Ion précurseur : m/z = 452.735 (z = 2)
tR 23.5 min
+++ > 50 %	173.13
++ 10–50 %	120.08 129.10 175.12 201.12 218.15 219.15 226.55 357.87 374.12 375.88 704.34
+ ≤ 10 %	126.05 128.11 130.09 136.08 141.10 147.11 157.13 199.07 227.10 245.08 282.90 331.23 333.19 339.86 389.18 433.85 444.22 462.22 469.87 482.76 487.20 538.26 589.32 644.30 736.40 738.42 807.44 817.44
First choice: SIDEEIAK
Probability correct: 99%
Modified residues: none
Bonds covered: 6 of 7
Protein: DUF962-domain-containing protein (FOMPIDRAFT_1015111, S8FX60)
Stretches of unproven order: none
Peak assignments: {"y1-H2O": 129.10, "y1-NH3": 130.09, "y1": 147.11, "a2": 173.13, "b2": 201.12, "y2": 218.15, "y3": 331.23, "int. DEE": 374.12, "precursor-NH3²⁺": 444.22, "int. IDEE": 487.20, "y5": 589.32, "y6": 704.34, "y7": 817.44}

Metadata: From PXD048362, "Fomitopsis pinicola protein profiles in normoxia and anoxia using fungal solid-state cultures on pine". The sample was obtained from Fomitopsis pinicola. Shotgun proteomics compared the brown-rot fungus Fomitopsis pinicola grown in solid-state culture on pine wood under normoxia (air) and anoxia (nitrogen). The aim was to characterise the molecular changes, including wood-degrading enzymes, induced by each atmosphere. The proteins underwent trypsin digestion. Spectra from Orbitrap Exploris 480.